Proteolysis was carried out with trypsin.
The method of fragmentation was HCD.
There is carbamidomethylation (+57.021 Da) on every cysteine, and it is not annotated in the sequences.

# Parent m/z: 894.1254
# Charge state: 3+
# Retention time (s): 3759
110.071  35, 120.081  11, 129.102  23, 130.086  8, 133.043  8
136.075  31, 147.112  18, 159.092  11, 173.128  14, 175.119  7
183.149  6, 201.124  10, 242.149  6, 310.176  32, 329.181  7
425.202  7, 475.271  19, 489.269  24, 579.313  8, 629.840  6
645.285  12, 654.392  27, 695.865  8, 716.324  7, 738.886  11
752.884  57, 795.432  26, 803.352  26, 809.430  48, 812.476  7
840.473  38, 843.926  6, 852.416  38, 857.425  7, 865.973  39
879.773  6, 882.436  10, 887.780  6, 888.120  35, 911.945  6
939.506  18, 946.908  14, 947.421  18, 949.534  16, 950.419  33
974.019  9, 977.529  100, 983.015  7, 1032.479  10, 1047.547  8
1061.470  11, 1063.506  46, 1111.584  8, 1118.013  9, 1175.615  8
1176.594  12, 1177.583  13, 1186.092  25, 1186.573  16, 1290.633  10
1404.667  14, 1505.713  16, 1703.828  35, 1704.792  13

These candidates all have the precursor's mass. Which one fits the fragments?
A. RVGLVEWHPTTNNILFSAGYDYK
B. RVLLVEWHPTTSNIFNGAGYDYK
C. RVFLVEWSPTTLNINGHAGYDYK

A, sequence RVGLVEWHPTTNNILFSAGYDYK. Matched b and y ions stand at 26 for A, 7 for B and 7 for C.

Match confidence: confident, 99%
Identified fragments:
* 110.07 = Imm-H
* 120.08 = b2-NH3++
* 129.10 = y1-H2O
* 130.09 = y1-NH3
* 136.08 = Imm-Y
* 147.11 = y1
* 159.09 = Imm-W
* 310.18 = y2
* 425.20 = y3
* 489.27 = b8++
* 579.31 = b10-H2O++
* 629.84 = b11-H2O++
* 645.29 = y5
* 654.39 = b6
* 695.87 = b12++
* 716.32 = y6
* 752.88 = b13++
* 803.35 = y7
* 809.43 = b14++
* 812.48 = a7
* 840.47 = b7
* 852.42 = y15++
* 865.97 = b15++
* 888.12 = precursor-H2O+++
* 911.95 = y16-H2O++
* 939.51 = b16++
* 949.53 = a8
* 950.42 = y8
* 974.02 = b17-H2O++
* 977.53 = b8
* 983.02 = b17++
* 1063.51 = y9
* 1175.62 = b10
* 1176.59 = y10
* 1177.58 = b21-NH3++
* 1186.09 = b21++
* 1290.63 = y11
* 1404.67 = y12
* 1505.71 = y13
* 1703.83 = y15